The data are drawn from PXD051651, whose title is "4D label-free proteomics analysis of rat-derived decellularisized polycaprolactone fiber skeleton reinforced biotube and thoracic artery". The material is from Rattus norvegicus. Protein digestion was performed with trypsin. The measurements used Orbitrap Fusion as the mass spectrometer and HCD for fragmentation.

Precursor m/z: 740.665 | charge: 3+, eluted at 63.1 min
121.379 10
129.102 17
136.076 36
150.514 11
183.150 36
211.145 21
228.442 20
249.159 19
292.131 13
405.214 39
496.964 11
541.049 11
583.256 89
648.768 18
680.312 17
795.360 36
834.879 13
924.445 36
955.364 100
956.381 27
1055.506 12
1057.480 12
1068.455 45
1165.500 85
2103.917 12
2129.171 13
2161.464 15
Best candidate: LYQVQYEMPLC[+57.0215]DEESTSK, probability 90%
Modifications: carbamidomethylation on C11
Elemental formula: C95H146N22O35S2
Monoisotopic mass: 2218.9762 Da
Explained intensity: 75%
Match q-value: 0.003
Source protein: Synaptophysin-like 2 (Sypl2, A0ABK0M7L8)
Species: Rattus norvegicus
Residues whose order the peaks leave open: L1-Q3, V4-E7, C11-D12, E13-K18
Matched peaks:
mz,ion
129.102,y1-H2O
136.076,immonium Y
183.150,int(PL-CO)
211.145,int(PL)
249.159,a2
292.131,int(YQ)
405.214,b3
583.256,y10²⁺
648.768,y11²⁺
680.312,y6
924.445,b7
955.364,y8
1055.506,b8
1068.455,y9
1165.500,y10